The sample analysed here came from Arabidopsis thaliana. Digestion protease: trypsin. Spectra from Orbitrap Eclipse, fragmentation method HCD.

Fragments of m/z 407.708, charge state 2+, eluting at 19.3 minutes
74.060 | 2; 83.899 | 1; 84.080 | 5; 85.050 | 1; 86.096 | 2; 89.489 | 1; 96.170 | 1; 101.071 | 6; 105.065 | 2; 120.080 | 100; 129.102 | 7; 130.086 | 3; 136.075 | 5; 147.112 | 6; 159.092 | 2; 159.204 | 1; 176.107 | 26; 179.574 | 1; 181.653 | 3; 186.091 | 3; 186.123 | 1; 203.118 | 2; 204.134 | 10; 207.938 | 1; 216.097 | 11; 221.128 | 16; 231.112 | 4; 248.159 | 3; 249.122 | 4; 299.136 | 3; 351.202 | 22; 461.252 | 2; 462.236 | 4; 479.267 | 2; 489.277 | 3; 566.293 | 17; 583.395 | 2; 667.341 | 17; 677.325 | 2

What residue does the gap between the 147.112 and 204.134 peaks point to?
Observed difference: 57.022. Matching residue: glycine (G). Residue mass: 57.021.

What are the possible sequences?
FTSQFGK [0.99]

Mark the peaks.
y(1) = 147.112 | y(2) = 204.134 | y(3) = 351.202 | y(5) = 566.293 | y(6) = 667.341 | b(2) = 249.122 | y(1)-H2O = 129.102 | y(1)-NH3 = 130.086 | y(2)-H2O = 186.123 | y(4)-H2O = 461.252 | y(4)-NH3 = 462.236 | b(2)-H2O = 231.112 | a(2) = 221.128 | int(SQ) = 216.097 | Imm-T = 74.060 | Imm-K-NH3 = 84.080 | Imm-Q = 101.071 | Imm-F = 120.080

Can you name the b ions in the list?
b2.

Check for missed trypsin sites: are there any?
None were missed.

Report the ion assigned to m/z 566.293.
m/z: 566.293 | Ion: y(5) | Description: the last 5 residues (SQFGK), charge 1+